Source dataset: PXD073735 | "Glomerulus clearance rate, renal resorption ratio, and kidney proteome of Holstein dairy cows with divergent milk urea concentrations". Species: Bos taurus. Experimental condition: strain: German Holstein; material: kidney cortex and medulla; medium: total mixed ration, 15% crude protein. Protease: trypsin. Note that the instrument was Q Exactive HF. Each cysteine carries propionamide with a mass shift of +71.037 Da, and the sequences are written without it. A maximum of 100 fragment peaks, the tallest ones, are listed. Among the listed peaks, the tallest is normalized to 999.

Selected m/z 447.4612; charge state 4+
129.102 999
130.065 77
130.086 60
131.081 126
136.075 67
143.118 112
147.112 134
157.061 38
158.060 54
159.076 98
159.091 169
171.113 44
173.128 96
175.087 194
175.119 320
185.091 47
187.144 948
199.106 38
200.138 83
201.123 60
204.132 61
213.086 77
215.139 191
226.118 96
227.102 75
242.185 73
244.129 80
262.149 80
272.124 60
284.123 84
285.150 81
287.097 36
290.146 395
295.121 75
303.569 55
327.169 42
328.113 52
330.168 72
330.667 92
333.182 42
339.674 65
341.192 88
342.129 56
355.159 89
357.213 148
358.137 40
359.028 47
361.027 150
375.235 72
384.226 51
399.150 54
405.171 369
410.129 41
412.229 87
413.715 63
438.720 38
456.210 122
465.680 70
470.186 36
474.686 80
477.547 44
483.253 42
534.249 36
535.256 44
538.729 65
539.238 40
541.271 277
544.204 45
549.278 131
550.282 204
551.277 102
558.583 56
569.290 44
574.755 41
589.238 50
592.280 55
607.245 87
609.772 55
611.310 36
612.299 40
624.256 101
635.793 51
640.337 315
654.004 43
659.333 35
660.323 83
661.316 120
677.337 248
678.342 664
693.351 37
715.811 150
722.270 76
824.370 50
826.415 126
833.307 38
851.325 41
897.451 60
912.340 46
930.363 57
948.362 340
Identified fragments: 159.091 is immonium W | 175.119 is y1 | 242.185 is b2 | 284.123 is internal-PDA | 285.150 is b5^2 | 290.146 is y2 | 295.121 is y4-H2O^2 | 328.113 is internal-DPD | 342.129 is internal-PED | 355.159 is internal-PDAA | 357.213 is b3 | 399.150 is internal-DPDA | 405.171 is y3 | 456.210 is internal-KDPD | 465.680 is y7-H2O^2 | 474.686 is y7^2 | 477.547 is y12^3 | 483.253 is internal-PDAAK | 538.729 is y8^2 | 544.204 is internal-PEDW[+15.9949] | 551.277 is b5-H2O | 558.583 is y14^3 | 569.290 is b5 | 589.238 is y4-H2O | 607.245 is y4 | 609.772 is y10^2 | 640.337 is b6 | 693.351 is b7-H2O | 715.811 is y12^2 | 722.270 is y5 | 833.307 is y6-H2O | 851.325 is y6 | 930.363 is y7-H2O | 948.362 is y7
Sequence: IKDPDAAKPEDW[+15.9949]DDR
Match confidence: 90%
Chemical formula: C76H115N21O29; Theoretical neutral mass: 1785.8170 Da; Precursor mass error: -0.7 ppm; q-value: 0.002; From protein: Calreticulin (CALR, P52193); Position in protein: 208-222; Observed mass: 1785.816 Da; Stretches of unproven order: P4-D5